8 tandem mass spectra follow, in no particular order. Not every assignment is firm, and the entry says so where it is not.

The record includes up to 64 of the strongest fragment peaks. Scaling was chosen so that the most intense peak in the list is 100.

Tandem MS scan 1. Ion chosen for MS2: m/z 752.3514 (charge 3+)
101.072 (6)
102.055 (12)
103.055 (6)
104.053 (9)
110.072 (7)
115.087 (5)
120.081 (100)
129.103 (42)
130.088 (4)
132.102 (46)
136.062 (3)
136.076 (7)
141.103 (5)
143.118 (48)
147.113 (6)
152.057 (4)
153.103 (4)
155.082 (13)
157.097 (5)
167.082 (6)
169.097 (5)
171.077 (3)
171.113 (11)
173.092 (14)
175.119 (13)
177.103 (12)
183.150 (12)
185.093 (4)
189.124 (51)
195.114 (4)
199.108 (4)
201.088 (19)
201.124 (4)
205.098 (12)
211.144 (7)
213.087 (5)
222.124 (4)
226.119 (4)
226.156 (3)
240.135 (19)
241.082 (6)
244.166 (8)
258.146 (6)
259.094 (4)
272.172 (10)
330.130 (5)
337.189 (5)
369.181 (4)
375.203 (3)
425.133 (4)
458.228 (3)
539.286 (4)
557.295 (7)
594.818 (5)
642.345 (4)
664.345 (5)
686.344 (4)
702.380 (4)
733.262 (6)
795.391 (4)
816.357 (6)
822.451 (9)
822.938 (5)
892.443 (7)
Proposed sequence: not identified

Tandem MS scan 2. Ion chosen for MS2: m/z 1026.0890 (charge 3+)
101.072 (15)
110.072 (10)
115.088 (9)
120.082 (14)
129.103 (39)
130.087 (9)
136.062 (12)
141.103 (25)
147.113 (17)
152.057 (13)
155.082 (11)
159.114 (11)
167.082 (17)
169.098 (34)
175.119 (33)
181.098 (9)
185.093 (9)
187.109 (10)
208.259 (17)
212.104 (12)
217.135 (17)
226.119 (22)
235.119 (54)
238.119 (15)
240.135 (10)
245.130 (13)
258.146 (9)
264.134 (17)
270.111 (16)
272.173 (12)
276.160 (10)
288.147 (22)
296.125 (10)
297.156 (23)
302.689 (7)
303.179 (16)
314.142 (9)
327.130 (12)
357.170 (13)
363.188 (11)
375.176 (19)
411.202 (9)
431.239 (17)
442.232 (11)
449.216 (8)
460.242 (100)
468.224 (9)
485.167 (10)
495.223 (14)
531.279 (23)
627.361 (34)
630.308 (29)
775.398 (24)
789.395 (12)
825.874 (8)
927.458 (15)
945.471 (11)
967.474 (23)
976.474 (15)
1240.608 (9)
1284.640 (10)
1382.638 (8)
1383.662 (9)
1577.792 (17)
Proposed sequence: EGSNDSET[+79.9663]PTQQAPAGPGDITS[+79.9663]PFAPSEK isolated at M+1 (40%); else EGSNDS[+79.9663]ETPTQQAPAGPGDITS[+79.9663]PFAPSEK isolated at M+1 (10%); else EGS[+79.9663]NDSETPTQQAPAGPGDITS[+79.9663]PFAPSEK isolated at M+1 (10%); else EGSNDSET[+79.9663]PTQQAPAGPGDIT[+79.9663]SPFAPSEK isolated at M+1 (10%); else something unlisted (30%)
Too few site-determining ions to place the modification firmly.
Fragment assignments under the best match:
101.072 (15) (imm(Q))
110.072 (10) (none)
115.088 (9) (none)
120.082 (14) (imm(F))
129.103 (39) (y1-H2O)
130.087 (9) (y1-NH3)
136.062 (12) (none)
141.103 (25) (none)
147.113 (17) (y1)
152.057 (13) (none)
155.082 (11) (none)
159.114 (11) (none)
167.082 (17) (none)
169.098 (34) (none)
175.119 (33) (none)
181.098 (9) (none)
185.093 (9) (none)
187.109 (10) (none)
208.259 (17) (none)
212.104 (12) (internal-GPG)
217.135 (17) (none)
226.119 (22) (internal-PAG)
235.119 (54) (none)
238.119 (15) (none)
240.135 (10) (internal-APA)
245.130 (13) (none)
258.146 (9) (y2-H2O)
264.134 (17) (none)
270.111 (16) (internal-PGD)
272.173 (12) (none)
276.160 (10) (y2)
288.147 (22) (none)
296.125 (10) (none)
297.156 (23) (internal-QAP)
302.689 (7) (none)
303.179 (16) (none)
314.142 (9) (none)
327.130 (12) (internal-GPGD)
357.170 (13) (none)
363.188 (11) (y3)
375.176 (19) (none)
411.202 (9) (none)
431.239 (17) (none)
442.232 (11) (y4-H2O)
449.216 (8) (none)
460.242 (100) (y4)
468.224 (9) (none)
485.167 (10) (b5-H2O)
495.223 (14) (internal-PAGPGD)
531.279 (23) (y5)
627.361 (34) (none)
630.308 (29) (none)
775.398 (24) (y7)
789.395 (12) (none)
825.874 (8) (y16++)
927.458 (15) (none)
945.471 (11) (y9-H3PO4)
967.474 (23) (none)
976.474 (15) (none)
1240.608 (9) (none)
1284.640 (10) (none)
1382.638 (8) (none)
1383.662 (9) (none)
1577.792 (17) (none)

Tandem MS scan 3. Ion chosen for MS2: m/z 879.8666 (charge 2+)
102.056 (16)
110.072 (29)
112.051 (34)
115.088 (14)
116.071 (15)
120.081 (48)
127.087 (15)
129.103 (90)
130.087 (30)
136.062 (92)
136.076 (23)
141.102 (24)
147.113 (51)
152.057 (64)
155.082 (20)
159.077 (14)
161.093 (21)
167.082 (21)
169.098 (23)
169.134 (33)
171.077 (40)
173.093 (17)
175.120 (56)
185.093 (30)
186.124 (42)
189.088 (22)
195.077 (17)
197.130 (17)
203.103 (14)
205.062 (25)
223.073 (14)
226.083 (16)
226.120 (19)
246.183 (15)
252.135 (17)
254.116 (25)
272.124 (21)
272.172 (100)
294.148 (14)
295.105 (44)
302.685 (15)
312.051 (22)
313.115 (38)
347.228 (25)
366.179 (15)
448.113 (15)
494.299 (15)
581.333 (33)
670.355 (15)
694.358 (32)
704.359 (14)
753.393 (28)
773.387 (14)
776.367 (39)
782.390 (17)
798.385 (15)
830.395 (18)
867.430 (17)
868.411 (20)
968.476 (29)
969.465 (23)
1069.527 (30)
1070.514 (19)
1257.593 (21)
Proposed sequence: MT[+79.9663]STSTTTNGDSFTVK isolated at M+1 (35%); else MTST[+79.9663]STTTNGDSFTVK isolated at M+1 (30%); else MTS[+79.9663]TSTTTNGDSFTVK isolated at M+1 (25%)
Too few site-determining ions to place the modification firmly.
Source protein: Probable pyridoxal 5'-phosphate synthase subunit pdx-1 (pdx-1, Q9C1K6); Residues: 1-16
Fragment assignments under the best match:
102.056 (16) (none)
110.072 (29) (none)
112.051 (34) (none)
115.088 (14) (none)
116.071 (15) (none)
120.081 (48) (imm(F))
127.087 (15) (none)
129.103 (90) (y1-H2O)
130.087 (30) (y1-NH3)
136.062 (92) (none)
136.076 (23) (none)
141.102 (24) (none)
147.113 (51) (y1)
152.057 (64) (none)
155.082 (20) (none)
159.077 (14) (none)
161.093 (21) (none)
167.082 (21) (none)
169.098 (23) (none)
169.134 (33) (none)
171.077 (40) (none)
173.093 (17) (none)
175.120 (56) (none)
185.093 (30) (none)
186.124 (42) (none)
189.088 (22) (none)
195.077 (17) (none)
197.130 (17) (none)
203.103 (14) (none)
205.062 (25) (none)
223.073 (14) (none)
226.083 (16) (none)
226.120 (19) (none)
246.183 (15) (y2)
252.135 (17) (none)
254.116 (25) (none)
272.124 (21) (none)
272.172 (100) (none)
294.148 (14) (none)
295.105 (44) (none)
302.685 (15) (none)
312.051 (22) (none)
313.115 (38) (none)
347.228 (25) (y3)
366.179 (15) (none)
448.113 (15) (none)
494.299 (15) (y4)
581.333 (33) (y5)
670.355 (15) (none)
694.358 (32) (none)
704.359 (14) (none)
753.393 (28) (y7)
773.387 (14) (none)
776.367 (39) (none)
782.390 (17) (none)
798.385 (15) (none)
830.395 (18) (prec-H3PO4++)
867.430 (17) (y8)
868.411 (20) (none)
968.476 (29) (y9)
969.465 (23) (none)
1069.527 (30) (y10)
1070.514 (19) (none)
1257.593 (21) (y12)

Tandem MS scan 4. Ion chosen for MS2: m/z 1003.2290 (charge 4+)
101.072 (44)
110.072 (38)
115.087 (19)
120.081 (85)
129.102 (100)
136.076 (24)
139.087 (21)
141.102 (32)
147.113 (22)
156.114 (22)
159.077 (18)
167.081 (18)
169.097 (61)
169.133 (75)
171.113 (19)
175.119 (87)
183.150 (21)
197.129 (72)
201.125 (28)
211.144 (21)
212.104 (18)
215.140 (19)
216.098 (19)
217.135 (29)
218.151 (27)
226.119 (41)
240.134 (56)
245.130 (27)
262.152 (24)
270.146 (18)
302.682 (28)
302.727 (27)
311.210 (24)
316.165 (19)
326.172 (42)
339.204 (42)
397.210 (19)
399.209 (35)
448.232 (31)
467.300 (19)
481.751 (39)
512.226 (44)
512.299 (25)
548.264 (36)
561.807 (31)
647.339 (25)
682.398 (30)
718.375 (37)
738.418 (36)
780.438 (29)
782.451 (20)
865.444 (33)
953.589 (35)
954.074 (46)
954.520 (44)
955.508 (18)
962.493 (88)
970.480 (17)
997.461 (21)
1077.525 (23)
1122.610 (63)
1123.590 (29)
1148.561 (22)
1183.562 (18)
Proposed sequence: TGQSATSNRPMS[+79.9663]PASITSQSKPAAVPVEADPFAVNTDAK isolated at M+1 (40%); else TGQS[+79.9663]ATSNRPMSPASITSQSKPAAVPVEADPFAVNTDAK isolated at M+1 (20%); else TGQSATS[+79.9663]NRPMSPASITSQSKPAAVPVEADPFAVNTDAK isolated at M+1 (10%); else TGQSAT[+79.9663]SNRPMSPASITSQSKPAAVPVEADPFAVNTDAK isolated at M+1 (5%); else something unlisted (25%)
Too few site-determining ions to place the modification firmly.
Fragment assignments under the best match:
101.072 (44) (imm(Q))
110.072 (38) (none)
115.087 (19) (none)
120.081 (85) (imm(F))
129.102 (100) (y1-H2O)
136.076 (24) (none)
139.087 (21) (none)
141.102 (32) (none)
147.113 (22) (y1)
156.114 (22) (none)
159.077 (18) (b2)
167.081 (18) (none)
169.097 (61) (none)
169.133 (75) (none)
171.113 (19) (none)
175.119 (87) (none)
183.150 (21) (none)
197.129 (72) (none)
201.125 (28) (y2-NH3)
211.144 (21) (none)
212.104 (18) (none)
215.140 (19) (none)
216.098 (19) (none)
217.135 (29) (none)
218.151 (27) (y2)
226.119 (41) (none)
240.134 (56) (internal-PAA)
245.130 (27) (none)
262.152 (24) (none)
270.146 (18) (none)
302.682 (28) (none)
302.727 (27) (none)
311.210 (24) (none)
316.165 (19) (internal-PFA)
326.172 (42) (internal-PVE)
339.204 (42) (internal-PAAV)
397.210 (19) (internal-PVEA)
399.209 (35) (none)
448.232 (31) (none)
467.300 (19) (none)
481.751 (39) (y9++)
512.226 (44) (none)
512.299 (25) (none)
548.264 (36) (y5)
561.807 (31) (none)
647.339 (25) (y6)
682.398 (30) (none)
718.375 (37) (y7)
738.418 (36) (none)
780.438 (29) (none)
782.451 (20) (none)
865.444 (33) (y8)
953.589 (35) (none)
954.074 (46) (none)
954.520 (44) (none)
955.508 (18) (none)
962.493 (88) (y9)
970.480 (17) (none)
997.461 (21) (none)
1077.525 (23) (y10)
1122.610 (63) (none)
1123.590 (29) (none)
1148.561 (22) (y11)
1183.562 (18) (none)

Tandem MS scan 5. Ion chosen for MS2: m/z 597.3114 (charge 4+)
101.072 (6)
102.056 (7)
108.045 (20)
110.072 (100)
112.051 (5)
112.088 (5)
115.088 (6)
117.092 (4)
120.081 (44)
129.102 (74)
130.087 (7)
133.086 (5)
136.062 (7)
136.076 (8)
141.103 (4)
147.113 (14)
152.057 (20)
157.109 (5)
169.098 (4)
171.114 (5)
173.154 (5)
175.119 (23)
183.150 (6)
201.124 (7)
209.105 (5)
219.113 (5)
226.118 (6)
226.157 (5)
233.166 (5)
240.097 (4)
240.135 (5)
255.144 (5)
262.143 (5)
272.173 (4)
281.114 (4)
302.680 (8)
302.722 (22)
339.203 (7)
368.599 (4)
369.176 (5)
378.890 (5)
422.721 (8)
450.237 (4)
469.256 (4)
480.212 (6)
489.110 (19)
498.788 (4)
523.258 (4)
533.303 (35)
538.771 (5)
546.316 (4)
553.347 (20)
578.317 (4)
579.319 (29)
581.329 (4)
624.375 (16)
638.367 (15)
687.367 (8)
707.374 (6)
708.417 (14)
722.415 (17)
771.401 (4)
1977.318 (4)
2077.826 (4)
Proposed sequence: RFAAPSRPLS[+79.9663]PLPAHALFNDK isolated at M+1 (70%); else RFAAPS[+79.9663]RPLSPLPAHALFNDK isolated at M+1 (20%)
Too few site-determining ions to place the modification firmly.
Source protein: Probable ATP-citrate synthase subunit 1 (B14D6.310, Q8X097); Residues: 32-52
Fragment assignments under the best match:
101.072 (6) (none)
102.056 (7) (none)
108.045 (20) (none)
110.072 (100) (imm(H))
112.051 (5) (none)
112.088 (5) (imm(R-NH3))
115.088 (6) (none)
117.092 (4) (none)
120.081 (44) (imm(F))
129.102 (74) (y1-H2O)
130.087 (7) (y1-NH3)
133.086 (5) (none)
136.062 (7) (none)
136.076 (8) (none)
141.103 (4) (none)
147.113 (14) (y1)
152.057 (20) (none)
157.109 (5) (none)
169.098 (4) (none)
171.114 (5) (none)
173.154 (5) (none)
175.119 (23) (none)
183.150 (6) (none)
201.124 (7) (none)
209.105 (5) (none)
219.113 (5) (none)
226.118 (6) (none)
226.157 (5) (none)
233.166 (5) (none)
240.097 (4) (none)
240.135 (5) (internal-AAP)
255.144 (5) (none)
262.143 (5) (y2)
272.173 (4) (none)
281.114 (4) (none)
302.680 (8) (none)
302.722 (22) (none)
339.203 (7) (none)
368.599 (4) (none)
369.176 (5) (none)
378.890 (5) (none)
422.721 (8) (y7++)
450.237 (4) (none)
469.256 (4) (internal-HALF)
480.212 (6) (none)
489.110 (19) (none)
498.788 (4) (b9++)
523.258 (4) (y4)
533.303 (35) (b10-H3PO4++)
538.771 (5) (none)
546.316 (4) (none)
553.347 (20) (none)
578.317 (4) (none)
579.319 (29) (none)
581.329 (4) (none)
624.375 (16) (none)
638.367 (15) (b12-H3PO4++)
687.367 (8) (b12++)
707.374 (6) (y6)
708.417 (14) (none)
722.415 (17) (b14-H3PO4++)
771.401 (4) (b14++)
1977.318 (4) (none)
2077.826 (4) (none)

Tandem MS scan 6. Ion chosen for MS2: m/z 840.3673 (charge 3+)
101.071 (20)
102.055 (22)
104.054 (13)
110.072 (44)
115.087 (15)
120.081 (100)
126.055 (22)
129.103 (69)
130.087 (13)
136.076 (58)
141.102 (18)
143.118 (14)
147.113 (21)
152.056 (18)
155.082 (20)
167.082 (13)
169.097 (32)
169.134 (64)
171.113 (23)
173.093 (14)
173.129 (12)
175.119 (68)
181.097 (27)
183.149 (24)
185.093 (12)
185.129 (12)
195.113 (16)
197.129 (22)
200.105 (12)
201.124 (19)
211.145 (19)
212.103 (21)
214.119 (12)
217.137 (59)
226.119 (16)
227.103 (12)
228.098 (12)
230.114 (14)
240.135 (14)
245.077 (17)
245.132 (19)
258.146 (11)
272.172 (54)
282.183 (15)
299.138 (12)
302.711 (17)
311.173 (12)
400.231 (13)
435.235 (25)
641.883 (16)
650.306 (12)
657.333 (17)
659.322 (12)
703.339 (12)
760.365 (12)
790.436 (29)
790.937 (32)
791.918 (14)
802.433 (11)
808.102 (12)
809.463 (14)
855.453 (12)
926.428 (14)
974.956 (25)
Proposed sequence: IMSGT[+79.9663]PPVYYQSGSSSHSHPYR isolated at M+1 (35%); else IMS[+79.9663]GTPPVYYQSGSSSHSHPYR isolated at M+1 (20%); else something unlisted (45%)
Too few site-determining ions to place the modification firmly.
Fragment assignments under the best match:
101.071 (20) (imm(Q))
102.055 (22) (none)
104.054 (13) (imm(M))
110.072 (44) (imm(H))
115.087 (15) (none)
120.081 (100) (none)
126.055 (22) (none)
129.103 (69) (none)
130.087 (13) (none)
136.076 (58) (imm(Y))
141.102 (18) (none)
143.118 (14) (none)
147.113 (21) (none)
152.056 (18) (none)
155.082 (20) (none)
167.082 (13) (none)
169.097 (32) (none)
169.134 (64) (none)
171.113 (23) (none)
173.093 (14) (none)
173.129 (12) (none)
175.119 (68) (y1)
181.097 (27) (none)
183.149 (24) (none)
185.093 (12) (none)
185.129 (12) (none)
195.113 (16) (none)
197.129 (22) (none)
200.105 (12) (none)
201.124 (19) (none)
211.145 (19) (none)
212.103 (21) (none)
214.119 (12) (none)
217.137 (59) (a2)
226.119 (16) (none)
227.103 (12) (none)
228.098 (12) (none)
230.114 (14) (none)
240.135 (14) (none)
245.077 (17) (none)
245.132 (19) (b2)
258.146 (11) (none)
272.172 (54) (none)
282.183 (15) (none)
299.138 (12) (none)
302.711 (17) (none)
311.173 (12) (none)
400.231 (13) (none)
435.235 (25) (y3)
641.883 (16) (none)
650.306 (12) (none)
657.333 (17) (none)
659.322 (12) (y5)
703.339 (12) (none)
760.365 (12) (none)
790.436 (29) (none)
790.937 (32) (none)
791.918 (14) (none)
802.433 (11) (none)
808.102 (12) (none)
809.463 (14) (none)
855.453 (12) (none)
926.428 (14) (y16++)
974.956 (25) (y17++)

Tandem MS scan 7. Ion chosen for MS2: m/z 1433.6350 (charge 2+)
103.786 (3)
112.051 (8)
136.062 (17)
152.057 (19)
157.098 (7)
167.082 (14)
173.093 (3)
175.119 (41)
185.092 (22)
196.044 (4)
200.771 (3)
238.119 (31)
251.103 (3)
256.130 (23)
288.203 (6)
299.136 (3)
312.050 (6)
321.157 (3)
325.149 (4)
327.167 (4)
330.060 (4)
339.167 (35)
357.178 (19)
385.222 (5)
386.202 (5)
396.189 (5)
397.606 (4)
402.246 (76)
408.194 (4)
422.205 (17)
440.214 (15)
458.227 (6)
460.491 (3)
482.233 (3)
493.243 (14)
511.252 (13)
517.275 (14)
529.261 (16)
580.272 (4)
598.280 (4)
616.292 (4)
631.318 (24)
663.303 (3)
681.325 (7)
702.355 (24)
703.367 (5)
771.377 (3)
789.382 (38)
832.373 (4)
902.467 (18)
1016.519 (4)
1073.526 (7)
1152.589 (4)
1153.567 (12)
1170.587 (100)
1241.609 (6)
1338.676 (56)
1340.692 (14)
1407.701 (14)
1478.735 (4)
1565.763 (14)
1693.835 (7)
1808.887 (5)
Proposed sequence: PSATTASTNGANGASAS[+79.9663]PAPGNLSANDNIR isolated at M+2 (90%)
Theoretical neutral mass: 2863.2734 Da; Matched intensity: 80%; Source protein: Probable ATP-citrate synthase subunit 1 (B14D6.310, Q8X097); Residues: 2-31
Fragment assignments:
103.786 (3) (none)
112.051 (8) (none)
136.062 (17) (none)
152.057 (19) (none)
157.098 (7) (a2)
167.082 (14) (b2-H2O)
173.093 (3) (internal-AT)
175.119 (41) (y1)
185.092 (22) (b2)
196.044 (4) (none)
200.771 (3) (none)
238.119 (31) (b3-H2O)
251.103 (3) (none)
256.130 (23) (b3)
288.203 (6) (y2)
299.136 (3) (none)
312.050 (6) (none)
321.157 (3) (none)
325.149 (4) (none)
327.167 (4) (none)
330.060 (4) (none)
339.167 (35) (b4-H2O)
357.178 (19) (b4)
385.222 (5) (y3-NH3)
386.202 (5) (internal-NLSA)
396.189 (5) (none)
397.606 (4) (none)
402.246 (76) (y3)
408.194 (4) (none)
422.205 (17) (none)
440.214 (15) (b5-H2O)
458.227 (6) (b5)
460.491 (3) (none)
482.233 (3) (none)
493.243 (14) (none)
511.252 (13) (b6-H2O)
517.275 (14) (y4)
529.261 (16) (b6)
580.272 (4) (none)
598.280 (4) (b7-H2O)
616.292 (4) (b7)
631.318 (24) (y5)
663.303 (3) (none)
681.325 (7) (none)
702.355 (24) (y6)
703.367 (5) (none)
771.377 (3) (y7-H2O)
789.382 (38) (y7)
832.373 (4) (y16++)
902.467 (18) (y8)
1016.519 (4) (y9)
1073.526 (7) (y10)
1152.589 (4) (y11-H2O)
1153.567 (12) (y11-NH3)
1170.587 (100) (y11)
1241.609 (6) (y12)
1338.676 (56) (y13)
1340.692 (14) (none)
1407.701 (14) (y14-H3PO4)
1478.735 (4) (y15-H3PO4)
1565.763 (14) (y16-H3PO4)
1693.835 (7) (y18-H3PO4)
1808.887 (5) (none)

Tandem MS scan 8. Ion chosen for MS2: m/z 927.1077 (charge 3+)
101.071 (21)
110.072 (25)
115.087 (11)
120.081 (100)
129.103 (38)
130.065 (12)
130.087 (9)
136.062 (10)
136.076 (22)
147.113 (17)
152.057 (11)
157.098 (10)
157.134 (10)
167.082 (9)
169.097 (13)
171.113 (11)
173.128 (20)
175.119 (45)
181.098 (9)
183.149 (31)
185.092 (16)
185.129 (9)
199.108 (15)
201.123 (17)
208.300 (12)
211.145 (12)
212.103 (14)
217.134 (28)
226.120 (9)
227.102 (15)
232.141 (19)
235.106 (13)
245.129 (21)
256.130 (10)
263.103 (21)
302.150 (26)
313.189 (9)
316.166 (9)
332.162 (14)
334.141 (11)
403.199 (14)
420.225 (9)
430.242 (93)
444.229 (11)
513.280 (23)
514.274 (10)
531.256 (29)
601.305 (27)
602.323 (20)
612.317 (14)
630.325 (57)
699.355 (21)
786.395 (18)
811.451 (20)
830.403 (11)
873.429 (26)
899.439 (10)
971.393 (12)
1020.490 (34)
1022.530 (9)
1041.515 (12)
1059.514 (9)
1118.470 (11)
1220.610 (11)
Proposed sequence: SPFAQVPGTSSPFGVSIFSSWT[+79.9663]PTGR isolated at M+2 (99%)
Theoretical neutral mass: 2776.2898 Da; Matched intensity: 64%; Source protein: RNA binding protein Jsn1 (NCU06199, Q7SBC4); Residues: 206-231
Fragment assignments:
101.071 (21) (imm(Q))
110.072 (25) (none)
115.087 (11) (none)
120.081 (100) (imm(F))
129.103 (38) (none)
130.065 (12) (none)
130.087 (9) (none)
136.062 (10) (none)
136.076 (22) (none)
147.113 (17) (none)
152.057 (11) (none)
157.098 (10) (a2)
157.134 (10) (none)
167.082 (9) (b2-H2O)
169.097 (13) (none)
171.113 (11) (internal-PT-CO)
173.128 (20) (internal-SI-CO)
175.119 (45) (y1)
181.098 (9) (internal-PT-H2O)
183.149 (31) (none)
185.092 (16) (b2)
185.129 (9) (none)
199.108 (15) (internal-PT)
201.123 (17) (internal-SI)
208.300 (12) (none)
211.145 (12) (none)
212.103 (14) (none)
217.134 (28) (internal-PF-CO)
226.120 (9) (none)
227.102 (15) (none)
232.141 (19) (y2)
235.106 (13) (internal-FS)
245.129 (21) (internal-PF)
256.130 (10) (internal-PGT)
263.103 (21) (none)
302.150 (26) (internal-PFG)
313.189 (9) (none)
316.166 (9) (y3-NH3)
332.162 (14) (b3)
334.141 (11) (none)
403.199 (14) (b4)
420.225 (9) (none)
430.242 (93) (y4)
444.229 (11) (none)
513.280 (23) (y5-H3PO4)
514.274 (10) (none)
531.256 (29) (b5)
601.305 (27) (none)
602.323 (20) (none)
612.317 (14) (b6-H2O)
630.325 (57) (b6)
699.355 (21) (y6-H3PO4)
786.395 (18) (y7-H3PO4)
811.451 (20) (none)
830.403 (11) (none)
873.429 (26) (y8-H3PO4)
899.439 (10) (none)
971.393 (12) (y8)
1020.490 (34) (y9-H3PO4)
1022.530 (9) (none)
1041.515 (12) (b11-H2O)
1059.514 (9) (b11)
1118.470 (11) (y9)
1220.610 (11) (y11-H3PO4)

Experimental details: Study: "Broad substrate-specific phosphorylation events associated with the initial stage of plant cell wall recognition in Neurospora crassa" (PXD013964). Species sampled: Neurospora crassa. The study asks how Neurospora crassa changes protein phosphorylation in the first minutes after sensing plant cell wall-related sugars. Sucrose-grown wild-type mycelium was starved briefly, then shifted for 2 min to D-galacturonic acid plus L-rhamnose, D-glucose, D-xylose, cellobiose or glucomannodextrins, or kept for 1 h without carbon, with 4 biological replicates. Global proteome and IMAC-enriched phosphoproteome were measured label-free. The sample was digested using trypsin. Source instrument: Q Exactive.